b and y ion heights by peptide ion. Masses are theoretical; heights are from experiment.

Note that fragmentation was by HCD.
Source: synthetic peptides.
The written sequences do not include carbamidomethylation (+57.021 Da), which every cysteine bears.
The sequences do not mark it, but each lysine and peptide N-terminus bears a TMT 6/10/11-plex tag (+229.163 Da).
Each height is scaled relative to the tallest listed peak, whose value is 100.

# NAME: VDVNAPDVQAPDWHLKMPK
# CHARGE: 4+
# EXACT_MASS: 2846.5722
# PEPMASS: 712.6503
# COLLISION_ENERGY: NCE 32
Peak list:
'329.239' '2' b1
'376.276' '6' y1
'404.595' '2' y6³⁺
'444.266' '10' b2
'466.621' '5' y7³⁺
'473.328' '21' y2
'481.317' '9' y4²⁺
'537.314' '28' y9³⁺
'537.859' '11' y5²⁺
'543.334' '10' b3
'560.994' '8' y10³⁺
'603.680' '2' y11³⁺
'604.369' '8' y3
'606.389' '15' y6²⁺
'636.703' '5' y12³⁺
'657.377' '29' b4
'699.428' '27' y7²⁺
'707.396' '15' y14³⁺
'728.414' '75' b5
'748.744' '2' b16³⁺
'756.942' '7' y8²⁺
'805.468' '100' y9²⁺
'840.987' '36' y10²⁺
'905.016' '13' y11²⁺
'940.494' '26' b7
'954.550' '4' y12²⁺
'961.627' '2' y4
'1012.064' '3' y13²⁺
'1039.562' '9' b8
'1060.590' '5' y14²⁺
'1074.711' '1' y5
'1167.621' '3' b9
'1238.658' '4' b10
END

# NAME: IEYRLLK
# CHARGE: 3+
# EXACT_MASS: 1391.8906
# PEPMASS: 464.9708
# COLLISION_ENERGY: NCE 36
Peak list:
'245.184' '3' y2²⁺
'343.254' '13' b1
'376.276' '46' y1
'396.234' '21' b4²⁺
'452.776' '5' b5²⁺
'461.308' '100' y5²⁺
'472.297' '55' b2
'489.360' '34' y2
'509.318' '5' b6²⁺
'525.829' '10' y6²⁺
'602.444' '25' y3
'635.360' '9' b3
END

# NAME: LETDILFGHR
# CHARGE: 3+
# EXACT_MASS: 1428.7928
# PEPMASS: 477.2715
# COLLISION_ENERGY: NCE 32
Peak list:
'156.593' '1' y2²⁺
'175.119' '11' y1
'185.103' '1' y3²⁺
'258.638' '9' y4²⁺
'312.178' '3' y2
'315.180' '5' y5²⁺
'343.254' '3' b1
'369.199' '29' y3
'472.297' '8' b2
'516.268' '71' y4
'573.345' '5' b3
'629.352' '31' y5
'688.371' '100' b4
'742.436' '3' y6
'801.456' '42' b5
'857.463' '1' y7
'914.540' '9' b6
END

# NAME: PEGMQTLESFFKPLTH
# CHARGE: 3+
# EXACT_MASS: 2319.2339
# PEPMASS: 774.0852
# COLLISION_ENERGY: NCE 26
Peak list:
'156.077' '30' y1
'257.124' '19' y2
'370.208' '2' y3
'412.763' '6' y5²⁺
'456.266' '3' b2
'467.261' '64' y4
'486.297' '11' y6²⁺
'513.287' '1' b3
'559.832' '4' y7²⁺
'603.348' '12' y8²⁺
'644.328' '4' b4
'667.869' '8' y9²⁺
'724.411' '3' y10²⁺
'772.386' '9' b5
'774.935' '37' y11²⁺
'824.519' '14' y5
'873.434' '12' b6
'927.497' '100' b12²⁺
'932.995' '2' y14²⁺
'971.588' '15' y6
'976.024' '2' b13²⁺
'986.518' '6' b7
'1032.566' '14' b14²⁺
'1083.089' '25' b15²⁺
'1115.560' '6' b8
'1118.656' '4' y7
'1202.592' '2' b9
'1205.688' '6' y8
'1334.731' '3' y9
'1349.661' '2' b10
'1496.729' '2' b11
END

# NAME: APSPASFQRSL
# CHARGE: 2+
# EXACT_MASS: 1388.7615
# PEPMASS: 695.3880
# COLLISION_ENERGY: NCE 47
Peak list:
'132.102' '7' y1
'219.134' '12' y2
'301.207' '100' b1
'375.235' '7' y3
'398.260' '10' b2
'485.292' '52' b3
'586.325' '1' b9²⁺
'650.362' '6' y5
'653.382' '17' b5
'737.394' '9' y6
'740.414' '18' b6
'808.431' '6' y7
'887.482' '3' b7
'905.484' '11' y8
'992.516' '4' y9
'1015.541' '2' b8
'1089.569' '16' y10
END

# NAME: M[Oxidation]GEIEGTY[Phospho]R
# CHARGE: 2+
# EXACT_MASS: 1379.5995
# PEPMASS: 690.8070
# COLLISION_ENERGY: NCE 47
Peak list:
'175.119' '100' y1
'377.206' '5' b1
'418.149' '27' y2
'434.227' '2' b2
'519.196' '7' y3
'563.270' '11' b3
'576.218' '76' y4
'676.354' '4' b4
'705.260' '7' y5
'805.396' '1' b5
'818.344' '15' y6
'862.418' '1' b6
'947.387' '2' y7
'1004.408' '21' y8
END

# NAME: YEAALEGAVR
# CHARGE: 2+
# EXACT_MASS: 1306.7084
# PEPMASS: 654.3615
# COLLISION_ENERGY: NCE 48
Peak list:
'175.119' '100' y1
'274.187' '9' y2
'345.224' '4' y3
'393.234' '29' b1
'402.246' '58' y4
'522.276' '54' b2
'531.289' '6' y5
'593.313' '68' b3
'644.373' '3' y6
'664.350' '95' b4
'715.410' '5' y7
'777.434' '26' b5
'786.447' '17' y8
'906.477' '11' b6
'915.489' '6' y9
'963.498' '15' b7
'1034.536' '1' b8
END

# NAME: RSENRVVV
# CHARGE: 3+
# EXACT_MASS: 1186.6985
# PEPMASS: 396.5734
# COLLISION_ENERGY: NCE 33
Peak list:
'118.086' '100' y1
'193.639' '44' b1²⁺
'217.155' '33' y2
'237.155' '22' b2²⁺
'301.677' '61' b3²⁺
'358.208' '11' y6²⁺
'358.698' '33' b4²⁺
'436.749' '83' b5²⁺
'486.283' '22' b6²⁺
'535.817' '11' b7²⁺
'586.367' '72' y5
'715.410' '17' y6
'802.442' '17' y7
END

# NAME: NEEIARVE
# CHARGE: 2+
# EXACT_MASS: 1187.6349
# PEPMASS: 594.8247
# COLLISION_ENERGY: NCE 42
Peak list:
'148.060' '13' y1
'247.129' '17' y2
'344.213' '21' b1
'403.230' '7' y3
'471.764' '43' b6²⁺
'473.256' '32' b2
'474.267' '16' y4
'521.298' '2' b7²⁺
'587.351' '22' y5
'602.298' '100' b3
'715.382' '48' b4
'716.394' '35' y6
'786.419' '27' b5
'845.436' '9' y7
END

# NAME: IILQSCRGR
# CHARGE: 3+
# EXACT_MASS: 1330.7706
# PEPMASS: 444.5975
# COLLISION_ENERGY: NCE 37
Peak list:
'175.119' '39' y1
'194.624' '2' y3²⁺
'232.140' '13' y2
'274.640' '3' y4²⁺
'318.156' '4' y5²⁺
'343.254' '69' b1
'382.185' '3' y6²⁺
'388.242' '3' y3
'438.727' '10' y7²⁺
'456.338' '100' b2
'495.269' '27' y8²⁺
'569.422' '39' b3
'635.304' '4' y5
'697.481' '5' b4
'763.363' '4' y6
'784.513' '1' b5
'876.447' '5' y7
'989.531' '3' y8
END